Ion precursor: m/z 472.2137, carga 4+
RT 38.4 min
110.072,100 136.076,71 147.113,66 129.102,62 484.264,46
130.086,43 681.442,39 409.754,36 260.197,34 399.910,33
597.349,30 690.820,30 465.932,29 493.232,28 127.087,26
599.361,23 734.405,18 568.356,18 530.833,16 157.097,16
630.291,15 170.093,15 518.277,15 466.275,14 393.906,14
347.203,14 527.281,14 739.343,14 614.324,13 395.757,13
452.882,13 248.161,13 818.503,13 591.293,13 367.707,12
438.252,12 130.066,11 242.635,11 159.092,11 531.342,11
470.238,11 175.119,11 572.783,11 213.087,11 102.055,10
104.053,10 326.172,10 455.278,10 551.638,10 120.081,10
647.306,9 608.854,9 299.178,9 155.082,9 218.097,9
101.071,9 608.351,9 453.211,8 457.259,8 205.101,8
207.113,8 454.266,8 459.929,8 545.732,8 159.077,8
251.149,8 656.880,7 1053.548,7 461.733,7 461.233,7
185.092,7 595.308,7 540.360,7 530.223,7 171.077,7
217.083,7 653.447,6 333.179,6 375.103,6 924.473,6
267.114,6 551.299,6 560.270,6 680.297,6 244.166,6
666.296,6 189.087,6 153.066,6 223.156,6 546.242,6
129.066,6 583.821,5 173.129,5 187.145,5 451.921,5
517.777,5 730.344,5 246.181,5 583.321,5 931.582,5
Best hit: NMYPSSSHYTRNWDK
Match confidence: highly likely
Precursor error: +2.3 ppm | Share of listed intensity explained: 32% | Bonds covered: 5 of 14 | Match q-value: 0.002 | Protein match: Protein SGT1 homolog (Sugt1, Q9CX34) | Residues: 246-260 | Observed mass: 1884.826 Da
Fragment assignments:
110.072 immonium H
136.076 immonium Y
147.113 y1
129.102 y1-H2O
130.086 y1-NH3
690.820 y11²⁺
493.232 y12³⁺
739.343 y12²⁺
159.092 immonium W
104.053 immonium M
647.306 y10²⁺
218.097 a2
560.270 y8²⁺
730.344 y12-H2O²⁺
Probably co-isolated: GRLQILHIHTAR, charge 3, m/z 472.29; its peaks: y1 175.119, y3 347.203, y4 484.264, b5 568.356, y5 597.349, b6 681.442, y6 734.405, b7 818.503, b8 931.582

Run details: Species: Mus musculus. The sample: strain: C57BL/10J; extract: SDS lysate, MED FASP LysC and trypsin digest. Cleavage enzyme: trypsin. Run on Q Exactive HF, fragmented with HCD.